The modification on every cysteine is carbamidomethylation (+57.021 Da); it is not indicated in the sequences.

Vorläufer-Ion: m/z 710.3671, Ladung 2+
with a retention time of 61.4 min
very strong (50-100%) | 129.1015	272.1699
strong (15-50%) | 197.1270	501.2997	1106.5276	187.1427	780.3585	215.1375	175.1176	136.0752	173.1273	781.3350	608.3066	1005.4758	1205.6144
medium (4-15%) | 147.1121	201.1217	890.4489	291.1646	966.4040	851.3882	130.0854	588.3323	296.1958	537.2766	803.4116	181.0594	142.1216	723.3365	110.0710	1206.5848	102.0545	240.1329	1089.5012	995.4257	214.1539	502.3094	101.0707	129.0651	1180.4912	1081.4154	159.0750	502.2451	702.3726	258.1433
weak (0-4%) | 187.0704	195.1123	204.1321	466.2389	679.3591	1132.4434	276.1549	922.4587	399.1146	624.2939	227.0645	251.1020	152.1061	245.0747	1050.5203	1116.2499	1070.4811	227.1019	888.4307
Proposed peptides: {"ITVTDSTNSPLSGK": 0.99}
PTMs: none
Mass error: -4.0 ppm
Cleavages seen: 11 of 13
Order not shown by the fragments: I1-T2, P10-L11
Peak assignments: {"147.1121": "y1", "204.1321": "y2", "291.1646": "y3", "501.2997": "y5", "588.3323": "y6", "702.3726": "y7", "803.4116": "y8", "890.4489": "y9", "1005.4758": "y10", "1106.5276": "y11", "215.1375": "b2", "129.1015": "y1-H2O", "130.0854": "y1-NH3", "1089.5012": "y11-NH3", "197.1270": "b2-H2O", "296.1958": "b3-H2O", "187.1427": "a2", "240.1329": "internal-LSG-H2O", "258.1433": "internal-LSG"}

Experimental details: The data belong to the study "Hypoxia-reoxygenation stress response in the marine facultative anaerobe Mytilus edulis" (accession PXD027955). The sample was taken from Mytilus edulis. Sample details: material: digestive gland mitochondria; extract: phosphoprotein enrichment; treatment: normoxic control. Peptides were produced with trypsin as the protease. Tandem mass spectra were obtained on Q Exactive.